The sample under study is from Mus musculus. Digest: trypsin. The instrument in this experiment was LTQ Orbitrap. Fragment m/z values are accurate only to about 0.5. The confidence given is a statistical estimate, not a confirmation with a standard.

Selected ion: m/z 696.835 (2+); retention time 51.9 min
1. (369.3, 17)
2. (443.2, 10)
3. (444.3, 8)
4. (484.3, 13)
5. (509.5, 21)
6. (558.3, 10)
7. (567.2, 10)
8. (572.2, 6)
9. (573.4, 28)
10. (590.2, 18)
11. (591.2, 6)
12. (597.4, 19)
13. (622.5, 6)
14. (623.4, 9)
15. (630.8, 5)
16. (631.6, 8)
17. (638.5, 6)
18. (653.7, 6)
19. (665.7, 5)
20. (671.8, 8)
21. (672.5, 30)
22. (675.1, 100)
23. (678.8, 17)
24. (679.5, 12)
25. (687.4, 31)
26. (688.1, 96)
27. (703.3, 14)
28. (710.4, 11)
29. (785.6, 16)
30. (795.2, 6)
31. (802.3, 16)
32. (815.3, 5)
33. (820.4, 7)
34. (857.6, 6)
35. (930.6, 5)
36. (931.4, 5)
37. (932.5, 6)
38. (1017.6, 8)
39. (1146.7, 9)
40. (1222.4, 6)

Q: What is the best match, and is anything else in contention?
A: ESEDFIVEQYK(+6)
ID confidence: very strong

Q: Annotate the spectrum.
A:
573.4 → y_4
672.5 → y_5
785.6 → y_6
932.5 → y_7
820.4 → b_7
623.4 → y_10-H2O 2+
443.2 → b_4-H2O
590.2 → b_5-H2O
703.3 → b_6-H2O
802.3 → b_7-H2O
931.4 → b_8-H2O
688.1 → prec-H2O 2+
591.2 → b_5-H2O isotope

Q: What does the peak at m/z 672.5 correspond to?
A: m/z 672.5 is due to y_5, that is, the last 5 residues (VEQYK), charge 1+.